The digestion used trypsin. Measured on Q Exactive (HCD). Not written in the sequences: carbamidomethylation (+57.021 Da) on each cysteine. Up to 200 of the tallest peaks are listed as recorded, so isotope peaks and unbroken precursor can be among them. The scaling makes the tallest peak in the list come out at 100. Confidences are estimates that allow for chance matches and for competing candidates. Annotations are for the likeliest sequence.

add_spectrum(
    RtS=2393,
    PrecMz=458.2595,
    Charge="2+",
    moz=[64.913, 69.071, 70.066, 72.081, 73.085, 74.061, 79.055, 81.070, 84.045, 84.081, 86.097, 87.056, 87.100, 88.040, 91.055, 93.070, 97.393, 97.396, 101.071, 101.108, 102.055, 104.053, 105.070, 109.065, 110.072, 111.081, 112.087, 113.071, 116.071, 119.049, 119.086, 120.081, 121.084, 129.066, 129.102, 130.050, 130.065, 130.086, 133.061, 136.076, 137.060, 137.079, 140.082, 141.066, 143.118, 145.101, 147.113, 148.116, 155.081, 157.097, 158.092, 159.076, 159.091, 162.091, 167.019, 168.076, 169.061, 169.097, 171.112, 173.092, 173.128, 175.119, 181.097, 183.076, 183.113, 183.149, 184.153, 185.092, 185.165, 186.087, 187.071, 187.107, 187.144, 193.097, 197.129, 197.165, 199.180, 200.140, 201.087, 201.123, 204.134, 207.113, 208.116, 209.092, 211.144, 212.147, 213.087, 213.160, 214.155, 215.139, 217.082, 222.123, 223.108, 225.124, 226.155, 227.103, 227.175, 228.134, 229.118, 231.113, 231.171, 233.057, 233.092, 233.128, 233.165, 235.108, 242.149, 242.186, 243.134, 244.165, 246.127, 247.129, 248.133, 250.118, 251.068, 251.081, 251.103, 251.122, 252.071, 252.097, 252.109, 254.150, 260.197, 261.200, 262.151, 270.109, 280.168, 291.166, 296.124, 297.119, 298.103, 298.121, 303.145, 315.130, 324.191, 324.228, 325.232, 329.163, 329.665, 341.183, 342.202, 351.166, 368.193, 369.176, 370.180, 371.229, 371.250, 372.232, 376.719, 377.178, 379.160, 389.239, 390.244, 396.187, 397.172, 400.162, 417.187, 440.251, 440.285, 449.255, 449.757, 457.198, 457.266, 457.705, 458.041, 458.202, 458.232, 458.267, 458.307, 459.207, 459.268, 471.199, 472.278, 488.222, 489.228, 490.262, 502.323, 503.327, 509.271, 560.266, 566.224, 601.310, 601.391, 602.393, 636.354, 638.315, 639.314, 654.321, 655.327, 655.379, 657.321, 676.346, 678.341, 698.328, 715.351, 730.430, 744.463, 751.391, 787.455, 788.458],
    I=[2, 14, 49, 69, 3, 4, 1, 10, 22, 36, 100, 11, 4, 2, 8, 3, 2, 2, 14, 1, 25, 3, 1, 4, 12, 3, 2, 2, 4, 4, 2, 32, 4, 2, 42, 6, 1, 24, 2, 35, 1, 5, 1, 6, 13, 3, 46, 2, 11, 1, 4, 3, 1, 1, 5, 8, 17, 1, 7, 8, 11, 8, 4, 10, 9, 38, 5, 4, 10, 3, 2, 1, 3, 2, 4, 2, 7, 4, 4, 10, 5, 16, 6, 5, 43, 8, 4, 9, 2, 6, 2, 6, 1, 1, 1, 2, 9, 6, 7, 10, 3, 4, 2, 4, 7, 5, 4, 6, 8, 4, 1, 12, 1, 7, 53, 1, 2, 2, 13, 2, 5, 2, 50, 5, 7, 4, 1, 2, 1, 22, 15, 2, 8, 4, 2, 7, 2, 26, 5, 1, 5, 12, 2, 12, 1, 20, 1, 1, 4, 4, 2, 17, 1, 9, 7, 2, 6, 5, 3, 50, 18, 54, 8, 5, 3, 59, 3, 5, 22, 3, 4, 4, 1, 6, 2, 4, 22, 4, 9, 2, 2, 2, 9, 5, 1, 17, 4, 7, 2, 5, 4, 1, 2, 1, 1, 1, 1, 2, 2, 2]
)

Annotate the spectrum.
y(1) +K	147.113
y(2) +L	260.197
y(3) +E	389.239
y(4) +I	502.323
y(5) +V	601.391
y(6) +E	730.430
y(7) +G	787.455
b(2) +QG	186.087
b(3) +E	315.130
y(1)-H2O	129.102
y(1)-NH3	130.086
y(2)-H2O	242.186
y(3)-H2O	371.229
b(2)-H2O	168.076
b(2)-NH3	169.061
b(3)-H2O	297.119
b(3)-NH3	298.103
b(4)-H2O	396.187
b(4)-NH3	397.172
b(5)-H2O	509.271
b(6)-H2O	638.315
b(7)-H2O	751.391
a(1)	101.071
a(2)	158.092
prec-H2O(2+)	449.255
EVI-H2O internal	324.191
EVI internal	342.202
imm V	72.081
imm E-H2O	84.045
imm K-NH3	84.081
imm L/I	86.097
imm K	101.108
imm E	102.055
imm V+i	73.085
imm L/I+i	87.100
y(1)+i	148.116
y(2)+i	261.200
b(3)-H2O+i	298.121
y(3)-H2O+i	372.232
y(3)+i	390.244
prec-H2O(2+)+i	449.757
y(4)+i	503.327
y(5)+i	602.393
b(6)-H2O+i	639.314
y(7)+i	788.458

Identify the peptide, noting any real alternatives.
QGEVIELK
Assignment confidence: 99%